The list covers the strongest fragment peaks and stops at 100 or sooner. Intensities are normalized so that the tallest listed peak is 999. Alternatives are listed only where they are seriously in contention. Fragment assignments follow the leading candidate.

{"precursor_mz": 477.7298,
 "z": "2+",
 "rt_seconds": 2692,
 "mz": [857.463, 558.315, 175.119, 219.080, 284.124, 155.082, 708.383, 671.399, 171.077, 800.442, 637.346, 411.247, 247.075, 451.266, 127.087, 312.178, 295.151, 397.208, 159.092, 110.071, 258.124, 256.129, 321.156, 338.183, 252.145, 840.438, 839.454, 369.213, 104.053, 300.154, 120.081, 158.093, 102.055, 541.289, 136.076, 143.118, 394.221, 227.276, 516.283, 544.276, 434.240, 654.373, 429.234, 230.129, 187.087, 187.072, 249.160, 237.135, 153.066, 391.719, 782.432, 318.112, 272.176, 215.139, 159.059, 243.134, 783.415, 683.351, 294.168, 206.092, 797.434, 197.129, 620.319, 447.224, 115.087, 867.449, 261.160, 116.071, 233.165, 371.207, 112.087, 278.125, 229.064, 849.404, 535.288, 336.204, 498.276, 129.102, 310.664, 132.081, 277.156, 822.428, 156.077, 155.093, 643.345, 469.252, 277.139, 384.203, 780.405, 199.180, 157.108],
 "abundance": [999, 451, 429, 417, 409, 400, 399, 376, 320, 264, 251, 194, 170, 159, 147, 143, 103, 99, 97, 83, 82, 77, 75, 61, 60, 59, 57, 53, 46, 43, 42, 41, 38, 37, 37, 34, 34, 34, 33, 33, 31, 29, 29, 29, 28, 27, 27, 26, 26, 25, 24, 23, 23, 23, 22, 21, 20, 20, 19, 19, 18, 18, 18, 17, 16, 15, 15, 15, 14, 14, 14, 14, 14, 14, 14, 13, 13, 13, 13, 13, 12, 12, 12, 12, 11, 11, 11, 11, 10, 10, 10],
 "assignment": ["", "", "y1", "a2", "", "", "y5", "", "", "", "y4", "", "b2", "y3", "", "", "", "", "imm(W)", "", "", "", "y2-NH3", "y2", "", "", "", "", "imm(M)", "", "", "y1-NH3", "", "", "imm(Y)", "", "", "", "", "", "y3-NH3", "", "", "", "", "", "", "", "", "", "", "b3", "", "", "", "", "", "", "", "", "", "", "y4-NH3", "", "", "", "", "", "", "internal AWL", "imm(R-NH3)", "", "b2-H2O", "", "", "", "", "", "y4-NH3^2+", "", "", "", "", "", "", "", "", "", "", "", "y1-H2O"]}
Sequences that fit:
* DMAWLYR - 0.98
Molecular formula: C44H63N11O11S; Backbone bonds with an ion: 5 of 6; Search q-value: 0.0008

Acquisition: Digestion enzyme: trypsin. Fragmentation type: HCD.